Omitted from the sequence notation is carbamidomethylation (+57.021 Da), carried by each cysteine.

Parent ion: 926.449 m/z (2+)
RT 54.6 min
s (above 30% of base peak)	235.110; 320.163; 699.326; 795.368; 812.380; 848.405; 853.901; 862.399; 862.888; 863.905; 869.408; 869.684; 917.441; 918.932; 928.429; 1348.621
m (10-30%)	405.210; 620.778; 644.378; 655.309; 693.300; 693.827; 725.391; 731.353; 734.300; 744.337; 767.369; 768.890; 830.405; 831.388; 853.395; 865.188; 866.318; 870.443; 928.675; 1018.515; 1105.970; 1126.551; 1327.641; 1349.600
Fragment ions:
1348.62	y12
731.35	y13++ +I
848.41	y15++ +YA
320.16	b3 +GVY
853.40	b16++
917.44	p-H2O++
Best match: GVYAIGDCIQGPMLAHK plus a sodium ion in place of a proton (+21.982 Da), site not determined - possible

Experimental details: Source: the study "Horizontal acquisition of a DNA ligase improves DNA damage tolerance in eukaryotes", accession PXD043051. The origin of the sample is Adineta vaga. Experimental condition: material: whole animal soluble protein extract. The proteins had been digested by trypsin. Acquired on timsTOF Pro.